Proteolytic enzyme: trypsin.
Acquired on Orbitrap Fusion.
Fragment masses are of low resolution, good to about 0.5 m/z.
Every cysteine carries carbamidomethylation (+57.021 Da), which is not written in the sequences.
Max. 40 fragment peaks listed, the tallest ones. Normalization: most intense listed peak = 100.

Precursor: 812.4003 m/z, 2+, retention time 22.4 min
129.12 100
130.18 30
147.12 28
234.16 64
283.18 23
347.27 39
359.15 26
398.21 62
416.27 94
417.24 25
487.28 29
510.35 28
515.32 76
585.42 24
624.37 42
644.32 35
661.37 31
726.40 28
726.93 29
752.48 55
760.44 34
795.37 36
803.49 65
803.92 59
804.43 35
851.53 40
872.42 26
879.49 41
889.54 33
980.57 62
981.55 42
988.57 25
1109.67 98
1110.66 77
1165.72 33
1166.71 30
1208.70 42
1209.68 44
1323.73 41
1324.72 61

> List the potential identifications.
GDKDVEEVQNYLSK
Conf.: secure

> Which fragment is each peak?
y1-H2O: 129.12
y1: 147.12
y2: 234.16
b3-H2O: 283.18
y3: 347.27
b4-H2O: 398.21
b4: 416.27
b4 isotope: 417.24
a5: 487.28
y4: 510.35
b5: 515.32
y5: 624.37
b6: 644.32
y12²⁺: 726.40
y6: 752.48
prec-H2O²⁺: 803.49
y7: 851.53
b8: 872.42
y8: 980.57
y8 isotope: 981.55
y9: 1109.67
y9 isotope: 1110.66
y10: 1208.70
y11: 1323.73

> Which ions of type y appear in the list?
y1, y2, y3, y4, y5, y6, y7, y8, y9, y10, y11 and y12.

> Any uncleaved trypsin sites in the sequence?
Number missed: 1, directly after K3.

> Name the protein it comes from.
Tryptophan synthase beta chain (trpB, A9A2A0), residues 378 to 391.